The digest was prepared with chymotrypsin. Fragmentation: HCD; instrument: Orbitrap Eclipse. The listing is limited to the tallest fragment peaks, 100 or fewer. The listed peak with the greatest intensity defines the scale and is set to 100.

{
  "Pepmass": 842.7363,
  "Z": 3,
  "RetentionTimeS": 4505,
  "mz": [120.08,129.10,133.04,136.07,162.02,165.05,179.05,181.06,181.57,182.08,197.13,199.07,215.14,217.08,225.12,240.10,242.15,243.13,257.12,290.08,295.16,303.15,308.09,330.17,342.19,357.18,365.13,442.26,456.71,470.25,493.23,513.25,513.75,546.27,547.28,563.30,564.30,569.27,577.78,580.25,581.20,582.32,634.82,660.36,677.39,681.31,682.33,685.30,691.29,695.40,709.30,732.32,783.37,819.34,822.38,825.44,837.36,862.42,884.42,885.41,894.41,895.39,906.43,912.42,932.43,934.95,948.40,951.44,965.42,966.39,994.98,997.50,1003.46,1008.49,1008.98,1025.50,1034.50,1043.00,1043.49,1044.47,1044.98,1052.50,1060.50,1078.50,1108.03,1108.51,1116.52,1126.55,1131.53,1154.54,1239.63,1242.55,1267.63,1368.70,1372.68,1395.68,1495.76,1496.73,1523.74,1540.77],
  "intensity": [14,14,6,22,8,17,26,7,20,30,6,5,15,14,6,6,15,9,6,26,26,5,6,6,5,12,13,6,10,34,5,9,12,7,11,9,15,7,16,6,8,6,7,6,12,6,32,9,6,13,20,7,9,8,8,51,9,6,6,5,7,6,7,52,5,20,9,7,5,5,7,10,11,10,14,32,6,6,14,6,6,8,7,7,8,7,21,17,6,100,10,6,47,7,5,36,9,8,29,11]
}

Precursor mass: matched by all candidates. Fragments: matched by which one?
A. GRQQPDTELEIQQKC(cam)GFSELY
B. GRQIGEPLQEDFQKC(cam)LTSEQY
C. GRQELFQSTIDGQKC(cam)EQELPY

A
The counts of b and y ions that match are 20 for A, 2 for B and 3 for C.

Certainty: confident, 99%
Annotated peaks: b_10 1154.54, b_8 912.42, b_11 1267.63, b_12 1395.68, b_4 470.25, b_9 1025.50, b_6 682.33, y_1 182.08, b_13 1523.74, y_2 295.16, Y immonium 136.07, b_19++ 1116.52, b_16++ 934.95, a_10 1126.55, b_10++ 577.78, EL-CO internal 215.14, IQ internal 242.15, DT internal 217.08, F immonium 120.08, b_18-NH3++ 1043.49, C(cam)GF internal 365.13, b_9++ 13C 513.75, y_8 1003.46, a_11 1239.63, b_17++ 1008.49, a_9 997.50, b_8++ 456.71, b_9++ 513.25, EL internal 243.13, b_7 783.37, PDTELE internal 685.30, b_15++ 906.43, b_8-H2O 894.41, b_10-NH3++ 569.27, y_10-NH3 1242.55, SEL internal 330.17, EL-H2O internal 225.12, a_8 884.42, b_8-NH3 895.39, QQ internal 257.12, C(cam) immonium 133.04, b_18-H2O++ 1043.00, DT-H2O internal 199.07, y_4-H2O 493.23, b_3 342.19